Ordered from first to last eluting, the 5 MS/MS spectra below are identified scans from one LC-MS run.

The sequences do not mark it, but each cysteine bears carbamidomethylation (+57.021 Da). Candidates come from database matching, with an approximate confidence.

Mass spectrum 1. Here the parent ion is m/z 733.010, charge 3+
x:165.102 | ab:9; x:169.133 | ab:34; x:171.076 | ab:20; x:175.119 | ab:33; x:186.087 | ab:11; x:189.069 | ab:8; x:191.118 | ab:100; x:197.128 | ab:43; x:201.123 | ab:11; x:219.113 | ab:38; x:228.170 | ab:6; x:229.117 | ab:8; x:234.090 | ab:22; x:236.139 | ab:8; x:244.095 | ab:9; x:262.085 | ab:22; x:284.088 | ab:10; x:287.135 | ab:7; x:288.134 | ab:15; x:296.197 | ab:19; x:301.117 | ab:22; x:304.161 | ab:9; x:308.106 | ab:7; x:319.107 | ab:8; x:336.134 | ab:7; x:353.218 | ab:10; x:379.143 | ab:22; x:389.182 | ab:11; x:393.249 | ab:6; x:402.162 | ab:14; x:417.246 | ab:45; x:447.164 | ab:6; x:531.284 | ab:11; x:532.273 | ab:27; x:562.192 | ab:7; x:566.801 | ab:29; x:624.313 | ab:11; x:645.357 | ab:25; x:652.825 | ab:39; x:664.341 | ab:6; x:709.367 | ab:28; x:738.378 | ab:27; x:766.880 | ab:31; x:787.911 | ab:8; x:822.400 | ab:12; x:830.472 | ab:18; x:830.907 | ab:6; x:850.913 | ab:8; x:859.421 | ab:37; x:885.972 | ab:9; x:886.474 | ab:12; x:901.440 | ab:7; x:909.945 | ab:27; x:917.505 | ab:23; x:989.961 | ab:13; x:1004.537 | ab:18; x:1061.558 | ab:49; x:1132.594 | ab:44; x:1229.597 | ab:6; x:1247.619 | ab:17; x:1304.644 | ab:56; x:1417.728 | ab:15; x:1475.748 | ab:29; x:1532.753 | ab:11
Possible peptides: {"AFCTGQDLGDAGSSGKIDLER": "very strong, 99%"}
PTMs: only the fixed ones
Matched intensity: 75%
Matched peaks:
x:165.102 | ab:9 | annotation:unknown; x:169.133 | ab:34 | annotation:unknown; x:171.076 | ab:20 | annotation:unknown; x:175.119 | ab:33 | annotation:y1; x:186.087 | ab:11 | annotation:internal GQ; x:189.069 | ab:8 | annotation:unknown; x:191.118 | ab:100 | annotation:a2; x:197.128 | ab:43 | annotation:unknown; x:201.123 | ab:11 | annotation:internal DL-28; x:219.113 | ab:38 | annotation:b2; x:228.170 | ab:6 | annotation:unknown; x:229.117 | ab:8 | annotation:internal DL; x:234.090 | ab:22 | annotation:internal CT-28; x:236.139 | ab:8 | annotation:unknown; x:244.095 | ab:9 | annotation:internal QD; x:262.085 | ab:22 | annotation:internal CT; x:284.088 | ab:10 | annotation:unknown; x:287.135 | ab:7 | annotation:y2-17; x:288.134 | ab:15 | annotation:unknown; x:296.197 | ab:19 | annotation:unknown; x:301.117 | ab:22 | annotation:internal GQD; x:304.161 | ab:9 | annotation:y2; x:308.106 | ab:7 | annotation:internal FC; x:319.107 | ab:8 | annotation:internal CTG; x:336.134 | ab:7 | annotation:unknown; x:353.218 | ab:10 | annotation:unknown; x:379.143 | ab:22 | annotation:b3; x:389.182 | ab:11 | annotation:unknown; x:393.249 | ab:6 | annotation:unknown; x:402.162 | ab:14 | annotation:internal TGQD; x:417.246 | ab:45 | annotation:y3; x:447.164 | ab:6 | annotation:internal CTGQ; x:531.284 | ab:11 | annotation:y10^2+; x:532.273 | ab:27 | annotation:y4; x:562.192 | ab:7 | annotation:unknown; x:566.801 | ab:29 | annotation:y11^2+; x:624.313 | ab:11 | annotation:y12^2+; x:645.357 | ab:25 | annotation:y5; x:652.825 | ab:39 | annotation:y13^2+; x:664.341 | ab:6 | annotation:unknown; x:709.367 | ab:28 | annotation:y14^2+; x:738.378 | ab:27 | annotation:unknown; x:766.880 | ab:31 | annotation:y15^2+; x:787.911 | ab:8 | annotation:unknown; x:822.400 | ab:12 | annotation:y16-17^2+; x:830.472 | ab:18 | annotation:y7; x:830.907 | ab:6 | annotation:y16^2+; x:850.913 | ab:8 | annotation:y17-17^2+; x:859.421 | ab:37 | annotation:y17^2+; x:885.972 | ab:9 | annotation:unknown; x:886.474 | ab:12 | annotation:unknown; x:901.440 | ab:7 | annotation:unknown; x:909.945 | ab:27 | annotation:y18^2+; x:917.505 | ab:23 | annotation:y8; x:989.961 | ab:13 | annotation:y19^2+; x:1004.537 | ab:18 | annotation:y9; x:1061.558 | ab:49 | annotation:y10; x:1132.594 | ab:44 | annotation:y11; x:1229.597 | ab:6 | annotation:unknown; x:1247.619 | ab:17 | annotation:y12; x:1304.644 | ab:56 | annotation:y13; x:1417.728 | ab:15 | annotation:y14; x:1475.748 | ab:29 | annotation:unknown; x:1532.753 | ab:11 | annotation:y15

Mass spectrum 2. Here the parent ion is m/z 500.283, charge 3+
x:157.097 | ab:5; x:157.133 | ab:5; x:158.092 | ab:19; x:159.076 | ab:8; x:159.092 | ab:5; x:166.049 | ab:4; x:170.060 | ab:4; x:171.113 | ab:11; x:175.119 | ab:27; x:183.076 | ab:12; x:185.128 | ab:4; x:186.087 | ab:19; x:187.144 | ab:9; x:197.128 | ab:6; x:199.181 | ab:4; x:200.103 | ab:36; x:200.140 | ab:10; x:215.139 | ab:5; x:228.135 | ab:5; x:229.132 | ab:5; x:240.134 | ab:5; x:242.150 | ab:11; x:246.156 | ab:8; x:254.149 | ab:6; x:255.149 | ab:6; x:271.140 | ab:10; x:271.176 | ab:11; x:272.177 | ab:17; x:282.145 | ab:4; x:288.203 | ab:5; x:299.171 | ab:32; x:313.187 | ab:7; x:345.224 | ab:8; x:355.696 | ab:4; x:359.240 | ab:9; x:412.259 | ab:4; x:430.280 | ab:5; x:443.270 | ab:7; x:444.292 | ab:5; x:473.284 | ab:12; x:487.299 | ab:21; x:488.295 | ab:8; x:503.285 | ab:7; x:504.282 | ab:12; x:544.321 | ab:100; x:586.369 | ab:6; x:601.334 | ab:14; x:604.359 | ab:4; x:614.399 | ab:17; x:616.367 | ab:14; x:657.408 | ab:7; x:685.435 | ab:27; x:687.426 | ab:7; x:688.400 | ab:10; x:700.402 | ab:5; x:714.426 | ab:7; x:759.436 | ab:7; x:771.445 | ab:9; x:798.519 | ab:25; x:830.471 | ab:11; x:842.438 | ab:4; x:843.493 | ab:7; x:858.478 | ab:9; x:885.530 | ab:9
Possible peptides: {"NALITGASGGIGGAIAR": "very strong, 99%"}
PTMs: none
Matched intensity: 50%
Matched peaks:
x:157.097 | ab:5 | annotation:unknown; x:157.133 | ab:5 | annotation:internal AL-28; x:158.092 | ab:19 | annotation:a2; x:159.076 | ab:8 | annotation:internal TG; x:159.092 | ab:5 | annotation:unknown; x:166.049 | ab:4 | annotation:unknown; x:170.060 | ab:4 | annotation:unknown; x:171.113 | ab:11 | annotation:internal GI; x:175.119 | ab:27 | annotation:y1; x:183.076 | ab:12 | annotation:unknown; x:185.128 | ab:4 | annotation:internal AL; x:186.087 | ab:19 | annotation:b2; x:187.144 | ab:9 | annotation:internal IT-28; x:197.128 | ab:6 | annotation:internal IT-18; x:199.181 | ab:4 | annotation:unknown; x:200.103 | ab:36 | annotation:unknown; x:200.140 | ab:10 | annotation:unknown; x:215.139 | ab:5 | annotation:internal IT; x:228.135 | ab:5 | annotation:internal GGI; x:229.132 | ab:5 | annotation:y2-17; x:240.134 | ab:5 | annotation:unknown; x:242.150 | ab:11 | annotation:internal GAI; x:246.156 | ab:8 | annotation:y2; x:254.149 | ab:6 | annotation:unknown; x:255.149 | ab:6 | annotation:unknown; x:271.140 | ab:10 | annotation:unknown; x:271.176 | ab:11 | annotation:a3; x:272.177 | ab:17 | annotation:unknown; x:282.145 | ab:4 | annotation:b3-17; x:288.203 | ab:5 | annotation:unknown; x:299.171 | ab:32 | annotation:b3; x:313.187 | ab:7 | annotation:unknown; x:345.224 | ab:8 | annotation:unknown; x:355.696 | ab:4 | annotation:unknown; x:359.240 | ab:9 | annotation:y3; x:412.259 | ab:4 | annotation:b4; x:430.280 | ab:5 | annotation:y4; x:443.270 | ab:7 | annotation:unknown; x:444.292 | ab:5 | annotation:unknown; x:473.284 | ab:12 | annotation:unknown; x:487.299 | ab:21 | annotation:y5; x:488.295 | ab:8 | annotation:unknown; x:503.285 | ab:7 | annotation:unknown; x:504.282 | ab:12 | annotation:unknown; x:544.321 | ab:100 | annotation:y6; x:586.369 | ab:6 | annotation:unknown; x:601.334 | ab:14 | annotation:unknown; x:604.359 | ab:4 | annotation:unknown; x:614.399 | ab:17 | annotation:unknown; x:616.367 | ab:14 | annotation:unknown; x:657.408 | ab:7 | annotation:y7; x:685.435 | ab:27 | annotation:unknown; x:687.426 | ab:7 | annotation:unknown; x:688.400 | ab:10 | annotation:unknown; x:700.402 | ab:5 | annotation:unknown; x:714.426 | ab:7 | annotation:y8; x:759.436 | ab:7 | annotation:unknown; x:771.445 | ab:9 | annotation:y9; x:798.519 | ab:25 | annotation:unknown; x:830.471 | ab:11 | annotation:unknown; x:842.438 | ab:4 | annotation:b10; x:843.493 | ab:7 | annotation:unknown; x:858.478 | ab:9 | annotation:y10; x:885.530 | ab:9 | annotation:unknown
Probably mixed in: AQIAGLLVGR (2+), giving 200.10: b2, 313.19: b3, 444.29: y4, 614.40: y6, 685.44: y7, 798.52: y8

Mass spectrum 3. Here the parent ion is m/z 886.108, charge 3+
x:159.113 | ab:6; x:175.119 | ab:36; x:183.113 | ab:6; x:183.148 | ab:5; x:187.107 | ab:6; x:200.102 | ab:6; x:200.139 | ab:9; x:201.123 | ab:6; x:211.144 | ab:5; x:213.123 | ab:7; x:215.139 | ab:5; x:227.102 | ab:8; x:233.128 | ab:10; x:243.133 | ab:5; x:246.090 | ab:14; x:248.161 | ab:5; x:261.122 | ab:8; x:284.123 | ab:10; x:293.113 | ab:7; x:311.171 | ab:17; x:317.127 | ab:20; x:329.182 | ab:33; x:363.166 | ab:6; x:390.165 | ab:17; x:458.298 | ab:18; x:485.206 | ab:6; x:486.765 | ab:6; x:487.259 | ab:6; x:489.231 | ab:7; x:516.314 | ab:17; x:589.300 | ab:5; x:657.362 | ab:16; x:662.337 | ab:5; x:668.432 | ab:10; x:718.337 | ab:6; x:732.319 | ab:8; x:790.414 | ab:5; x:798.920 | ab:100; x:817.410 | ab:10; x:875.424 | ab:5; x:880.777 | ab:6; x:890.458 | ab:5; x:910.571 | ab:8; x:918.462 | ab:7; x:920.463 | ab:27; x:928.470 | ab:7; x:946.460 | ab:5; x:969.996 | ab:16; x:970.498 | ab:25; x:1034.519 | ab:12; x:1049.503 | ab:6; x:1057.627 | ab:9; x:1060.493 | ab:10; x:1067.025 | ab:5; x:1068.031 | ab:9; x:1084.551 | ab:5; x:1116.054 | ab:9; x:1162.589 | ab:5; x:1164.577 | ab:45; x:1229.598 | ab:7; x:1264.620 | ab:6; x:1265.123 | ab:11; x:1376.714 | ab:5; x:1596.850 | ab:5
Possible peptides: {"KAEPYEVAGDPADIVEAEAQRLER": "strong, 90%"}
PTMs: none
Matched intensity: 66%
Matched peaks:
x:159.113 | ab:6 | annotation:unknown; x:175.119 | ab:36 | annotation:y1; x:183.113 | ab:6 | annotation:b2-17; x:183.148 | ab:5 | annotation:unknown; x:187.107 | ab:6 | annotation:unknown; x:200.102 | ab:6 | annotation:internal AQ; x:200.139 | ab:9 | annotation:b2; x:201.123 | ab:6 | annotation:unknown; x:211.144 | ab:5 | annotation:unknown; x:213.123 | ab:7 | annotation:unknown; x:215.139 | ab:5 | annotation:internal LE-28; x:227.102 | ab:8 | annotation:internal EP; x:233.128 | ab:10 | annotation:internal PY-28; x:243.133 | ab:5 | annotation:internal LE; x:246.090 | ab:14 | annotation:unknown; x:248.161 | ab:5 | annotation:unknown; x:261.122 | ab:8 | annotation:internal PY; x:284.123 | ab:10 | annotation:internal DPA; x:293.113 | ab:7 | annotation:internal YE; x:311.171 | ab:17 | annotation:b3-18; x:317.127 | ab:20 | annotation:unknown; x:329.182 | ab:33 | annotation:b3; x:363.166 | ab:6 | annotation:unknown; x:390.165 | ab:17 | annotation:internal EPY; x:458.298 | ab:18 | annotation:unknown; x:485.206 | ab:6 | annotation:unknown; x:486.765 | ab:6 | annotation:y8^2+; x:487.259 | ab:6 | annotation:unknown; x:489.231 | ab:7 | annotation:internal PYEV; x:516.314 | ab:17 | annotation:unknown; x:589.300 | ab:5 | annotation:b5; x:657.362 | ab:16 | annotation:y11^2+; x:662.337 | ab:5 | annotation:unknown; x:668.432 | ab:10 | annotation:unknown; x:718.337 | ab:6 | annotation:b6; x:732.319 | ab:8 | annotation:unknown; x:790.414 | ab:5 | annotation:y14-17^2+; x:798.920 | ab:100 | annotation:y14^2+; x:817.410 | ab:10 | annotation:b7; x:875.424 | ab:5 | annotation:unknown; x:880.777 | ab:6 | annotation:unknown; x:890.458 | ab:5 | annotation:unknown; x:910.571 | ab:8 | annotation:unknown; x:918.462 | ab:7 | annotation:unknown; x:920.463 | ab:27 | annotation:y17^2+; x:928.470 | ab:7 | annotation:unknown; x:946.460 | ab:5 | annotation:unknown; x:969.996 | ab:16 | annotation:y18^2+; x:970.498 | ab:25 | annotation:y18^2+ isotope; x:1034.519 | ab:12 | annotation:y19^2+; x:1049.503 | ab:6 | annotation:unknown; x:1057.627 | ab:9 | annotation:unknown; x:1060.493 | ab:10 | annotation:b10; x:1067.025 | ab:5 | annotation:unknown; x:1068.031 | ab:9 | annotation:unknown; x:1084.551 | ab:5 | annotation:unknown; x:1116.054 | ab:9 | annotation:y20^2+; x:1162.589 | ab:5 | annotation:unknown; x:1164.577 | ab:45 | annotation:y21^2+; x:1229.598 | ab:7 | annotation:unknown; x:1264.620 | ab:6 | annotation:y23^2+; x:1265.123 | ab:11 | annotation:y23^2+ isotope; x:1376.714 | ab:5 | annotation:unknown; x:1596.850 | ab:5 | annotation:unknown

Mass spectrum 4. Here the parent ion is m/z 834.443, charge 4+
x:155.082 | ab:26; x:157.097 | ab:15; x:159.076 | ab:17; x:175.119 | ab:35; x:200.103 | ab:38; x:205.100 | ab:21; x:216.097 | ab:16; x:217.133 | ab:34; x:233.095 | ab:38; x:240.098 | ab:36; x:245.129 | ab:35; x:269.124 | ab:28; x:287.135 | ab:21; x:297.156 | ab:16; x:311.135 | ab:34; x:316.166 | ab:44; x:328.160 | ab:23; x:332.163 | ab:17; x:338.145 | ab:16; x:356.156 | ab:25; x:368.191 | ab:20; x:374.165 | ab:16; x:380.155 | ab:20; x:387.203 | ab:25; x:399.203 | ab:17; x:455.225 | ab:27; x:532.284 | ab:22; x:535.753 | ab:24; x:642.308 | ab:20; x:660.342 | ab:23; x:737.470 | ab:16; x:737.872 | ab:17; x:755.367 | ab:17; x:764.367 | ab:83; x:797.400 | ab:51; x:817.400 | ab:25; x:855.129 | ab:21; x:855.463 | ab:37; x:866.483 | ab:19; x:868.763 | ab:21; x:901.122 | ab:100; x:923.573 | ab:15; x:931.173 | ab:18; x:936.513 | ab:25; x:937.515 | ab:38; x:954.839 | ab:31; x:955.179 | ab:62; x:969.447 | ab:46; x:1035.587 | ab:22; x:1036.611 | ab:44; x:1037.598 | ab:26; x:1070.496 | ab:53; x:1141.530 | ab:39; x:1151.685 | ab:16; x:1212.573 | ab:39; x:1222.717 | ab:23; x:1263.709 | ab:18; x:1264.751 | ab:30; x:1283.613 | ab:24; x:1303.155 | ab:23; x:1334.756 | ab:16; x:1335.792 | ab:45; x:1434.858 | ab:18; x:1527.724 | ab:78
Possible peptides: {"AGASSVADISVIGRPSILIPFAAATGDHQTANAR": "strong, 90%"}
PTMs: none
Matched intensity: 56%
Matched peaks:
x:155.082 | ab:26 | annotation:unknown; x:157.097 | ab:15 | annotation:unknown; x:159.076 | ab:17 | annotation:internal AS; x:175.119 | ab:35 | annotation:y1; x:200.103 | ab:38 | annotation:b3; x:205.100 | ab:21 | annotation:unknown; x:216.097 | ab:16 | annotation:internal GAS; x:217.133 | ab:34 | annotation:internal PF-28; x:233.095 | ab:38 | annotation:unknown; x:240.098 | ab:36 | annotation:unknown; x:245.129 | ab:35 | annotation:internal PF; x:269.124 | ab:28 | annotation:b4-18; x:287.135 | ab:21 | annotation:b4; x:297.156 | ab:16 | annotation:unknown; x:311.135 | ab:34 | annotation:unknown; x:316.166 | ab:44 | annotation:internal PFA; x:328.160 | ab:23 | annotation:unknown; x:332.163 | ab:17 | annotation:unknown; x:338.145 | ab:16 | annotation:unknown; x:356.156 | ab:25 | annotation:b5-18; x:368.191 | ab:20 | annotation:unknown; x:374.165 | ab:16 | annotation:b5; x:380.155 | ab:20 | annotation:unknown; x:387.203 | ab:25 | annotation:internal PFAA; x:399.203 | ab:17 | annotation:y7^2+; x:455.225 | ab:27 | annotation:b6-18; x:532.284 | ab:22 | annotation:y5; x:535.753 | ab:24 | annotation:y10^2+; x:642.308 | ab:20 | annotation:y13^2+; x:660.342 | ab:23 | annotation:y6; x:737.470 | ab:16 | annotation:unknown; x:737.872 | ab:17 | annotation:unknown; x:755.367 | ab:17 | annotation:y15-18^2+; x:764.367 | ab:83 | annotation:y15^2+; x:797.400 | ab:51 | annotation:y7; x:817.400 | ab:25 | annotation:unknown; x:855.129 | ab:21 | annotation:y25^3+; x:855.463 | ab:37 | annotation:y25^3+ isotope; x:866.483 | ab:19 | annotation:unknown; x:868.763 | ab:21 | annotation:unknown; x:901.122 | ab:100 | annotation:unknown; x:923.573 | ab:15 | annotation:unknown; x:931.173 | ab:18 | annotation:y27^3+; x:936.513 | ab:25 | annotation:unknown; x:937.515 | ab:38 | annotation:unknown; x:954.839 | ab:31 | annotation:y28^3+; x:955.179 | ab:62 | annotation:y28^3+ isotope; x:969.447 | ab:46 | annotation:y9; x:1035.587 | ab:22 | annotation:unknown; x:1036.611 | ab:44 | annotation:unknown; x:1037.598 | ab:26 | annotation:unknown; x:1070.496 | ab:53 | annotation:y10; x:1141.530 | ab:39 | annotation:y11; x:1151.685 | ab:16 | annotation:unknown; x:1212.573 | ab:39 | annotation:y12; x:1222.717 | ab:23 | annotation:unknown; x:1263.709 | ab:18 | annotation:unknown; x:1264.751 | ab:30 | annotation:unknown; x:1283.613 | ab:24 | annotation:y13; x:1303.155 | ab:23 | annotation:unknown; x:1334.756 | ab:16 | annotation:unknown; x:1335.792 | ab:45 | annotation:unknown; x:1434.858 | ab:18 | annotation:unknown; x:1527.724 | ab:78 | annotation:y15

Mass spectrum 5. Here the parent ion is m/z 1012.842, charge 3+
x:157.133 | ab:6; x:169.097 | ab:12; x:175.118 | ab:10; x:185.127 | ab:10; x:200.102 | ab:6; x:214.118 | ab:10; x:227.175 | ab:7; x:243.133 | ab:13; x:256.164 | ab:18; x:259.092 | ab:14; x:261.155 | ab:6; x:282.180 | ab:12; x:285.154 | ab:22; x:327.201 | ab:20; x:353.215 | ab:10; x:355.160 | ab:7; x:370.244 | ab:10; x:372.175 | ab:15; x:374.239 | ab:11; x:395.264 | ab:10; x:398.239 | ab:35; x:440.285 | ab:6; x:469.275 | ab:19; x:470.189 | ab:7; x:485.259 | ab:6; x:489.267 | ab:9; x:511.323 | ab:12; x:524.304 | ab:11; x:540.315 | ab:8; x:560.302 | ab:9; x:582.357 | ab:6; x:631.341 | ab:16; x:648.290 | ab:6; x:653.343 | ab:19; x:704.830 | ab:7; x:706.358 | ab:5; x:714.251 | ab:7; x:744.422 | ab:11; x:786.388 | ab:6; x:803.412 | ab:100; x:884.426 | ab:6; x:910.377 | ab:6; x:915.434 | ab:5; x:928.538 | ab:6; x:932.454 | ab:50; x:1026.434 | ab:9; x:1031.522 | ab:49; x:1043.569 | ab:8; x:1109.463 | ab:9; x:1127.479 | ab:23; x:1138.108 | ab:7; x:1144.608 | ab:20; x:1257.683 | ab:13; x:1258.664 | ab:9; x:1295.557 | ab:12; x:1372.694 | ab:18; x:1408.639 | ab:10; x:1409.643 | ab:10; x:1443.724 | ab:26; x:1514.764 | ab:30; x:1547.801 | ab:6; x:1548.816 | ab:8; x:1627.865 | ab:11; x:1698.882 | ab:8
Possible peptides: {"GAAPEQDEDLTPALLEELLVEPGNAFAAR": "strong, 90%"}
PTMs: none
Matched intensity: 48%
Matched peaks:
x:157.133 | ab:6 | annotation:unknown; x:169.097 | ab:12 | annotation:unknown; x:175.118 | ab:10 | annotation:y1; x:185.127 | ab:10 | annotation:unknown; x:200.102 | ab:6 | annotation:b3; x:214.118 | ab:10 | annotation:unknown; x:227.175 | ab:7 | annotation:unknown; x:243.133 | ab:13 | annotation:unknown; x:256.164 | ab:18 | annotation:unknown; x:259.092 | ab:14 | annotation:unknown; x:261.155 | ab:6 | annotation:unknown; x:282.180 | ab:12 | annotation:internal PAL; x:285.154 | ab:22 | annotation:unknown; x:327.201 | ab:20 | annotation:unknown; x:353.215 | ab:10 | annotation:unknown; x:355.160 | ab:7 | annotation:internal PEQ; x:370.244 | ab:10 | annotation:unknown; x:372.175 | ab:15 | annotation:internal LEE; x:374.239 | ab:11 | annotation:unknown; x:395.264 | ab:10 | annotation:internal PALL; x:398.239 | ab:35 | annotation:unknown; x:440.285 | ab:6 | annotation:unknown; x:469.275 | ab:19 | annotation:unknown; x:470.189 | ab:7 | annotation:internal PEQD; x:485.259 | ab:6 | annotation:internal LLEE; x:489.267 | ab:9 | annotation:unknown; x:511.323 | ab:12 | annotation:unknown; x:524.304 | ab:11 | annotation:internal PALLE; x:540.315 | ab:8 | annotation:unknown; x:560.302 | ab:9 | annotation:unknown; x:582.357 | ab:6 | annotation:unknown; x:631.341 | ab:16 | annotation:unknown; x:648.290 | ab:6 | annotation:unknown; x:653.343 | ab:19 | annotation:internal PALLEE; x:704.830 | ab:7 | annotation:unknown; x:706.358 | ab:5 | annotation:y7; x:714.251 | ab:7 | annotation:internal PEQDED; x:744.422 | ab:11 | annotation:unknown; x:786.388 | ab:6 | annotation:y8-17; x:803.412 | ab:100 | annotation:y8; x:884.426 | ab:6 | annotation:unknown; x:910.377 | ab:6 | annotation:unknown; x:915.434 | ab:5 | annotation:y9-17; x:928.538 | ab:6 | annotation:unknown; x:932.454 | ab:50 | annotation:y9; x:1026.434 | ab:9 | annotation:b10; x:1031.522 | ab:49 | annotation:y10; x:1043.569 | ab:8 | annotation:unknown; x:1109.463 | ab:9 | annotation:b11-18; x:1127.479 | ab:23 | annotation:b11; x:1138.108 | ab:7 | annotation:unknown; x:1144.608 | ab:20 | annotation:y11; x:1257.683 | ab:13 | annotation:y12; x:1258.664 | ab:9 | annotation:unknown; x:1295.557 | ab:12 | annotation:b13; x:1372.694 | ab:18 | annotation:unknown; x:1408.639 | ab:10 | annotation:b14; x:1409.643 | ab:10 | annotation:b14 isotope; x:1443.724 | ab:26 | annotation:unknown; x:1514.764 | ab:30 | annotation:unknown; x:1547.801 | ab:6 | annotation:unknown; x:1548.816 | ab:8 | annotation:unknown; x:1627.865 | ab:11 | annotation:unknown; x:1698.882 | ab:8 | annotation:unknown
Probably mixed in: IAAAALAADDVDALLAADLGGK (2+), giving 185.13: b2, 256.16: b3, 261.16: y3, 327.20: b4, 374.24: y4, 398.24: b5, 489.27: y5, 511.32: b6, 560.30: y6, 582.36: b7, 631.34: y7, 744.42: y8, 928.54: y10, 1043.57: y11, 1372.69: y14, 1443.72: y15, 1514.76: y16, 1698.88: y18

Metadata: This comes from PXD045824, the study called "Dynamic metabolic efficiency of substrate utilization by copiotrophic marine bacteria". Species in the dataset: Alteromonas macleodii and Ruegeria pomeroyi DSS-3. Sample details: strain: DSS-3; material: cells; medium: glucose + acetate. Digested with trypsin. Acquisition was done on Orbitrap Fusion.